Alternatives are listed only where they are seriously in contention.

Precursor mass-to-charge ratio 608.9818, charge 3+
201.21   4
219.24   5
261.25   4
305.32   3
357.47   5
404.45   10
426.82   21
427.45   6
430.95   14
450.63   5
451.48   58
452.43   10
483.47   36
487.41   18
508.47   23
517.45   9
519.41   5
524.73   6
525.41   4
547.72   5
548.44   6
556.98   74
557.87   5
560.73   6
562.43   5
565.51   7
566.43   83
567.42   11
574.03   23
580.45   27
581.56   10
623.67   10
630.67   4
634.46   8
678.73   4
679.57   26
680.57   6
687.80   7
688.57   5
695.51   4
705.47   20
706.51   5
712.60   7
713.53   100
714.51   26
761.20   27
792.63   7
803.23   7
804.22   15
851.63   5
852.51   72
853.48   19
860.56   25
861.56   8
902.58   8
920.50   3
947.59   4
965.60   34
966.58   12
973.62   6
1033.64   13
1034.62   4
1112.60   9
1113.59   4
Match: [iTRAQ8plex]-VDDAM[Oxidation]LM[Oxidation]FDK[iTRAQ8plex]
Match confidence: 0.99
Modified residues: an iTRAQ 8-plex tag on the N-terminus, oxidation on M5, oxidation on M7 and an iTRAQ 8-plex tag on K10; Elemental formula: C65[13C]14H129N17[15N]2O25S2; Monoisotopic mass: 1823.9259 Da; Explained intensity: 69%; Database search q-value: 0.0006
Ions assigned: 357.47 is y3^2 | 404.45 is b1 | 426.82 is b5^2 | 430.95 is y4^2 | 451.48 is y1 | 452.43 is y1 iso1 | 483.47 is b6^2 | 487.41 is y5^2 | 519.41 is b2 | 556.98 is b7^2 | 566.43 is y2 | 567.42 is y2 iso1 | 634.46 is b3 | 695.51 is y3-H2O | 705.47 is b4 | 706.51 is b4 iso1 | 713.53 is y3 | 714.51 is y3 iso1 | 852.51 is b5 | 853.48 is b5 iso1 | 860.56 is y4 | 861.56 is y4 iso1 | 947.59 is b6-H2O | 965.60 is b6 | 966.58 is b6 iso1 | 973.62 is y5 | 1112.60 is b7 | 1113.59 is b7 iso1

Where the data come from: The biological material was derived from Rattus rattus. Sample conditions: material: INS-1E insulinoma cells; strain: INS-1E. Protease for the digest: trypsin. The instrument was LTQ Orbitrap Velos, and the fragmentation method was CID. The fragment scans are low resolution (about ±0.5 m/z).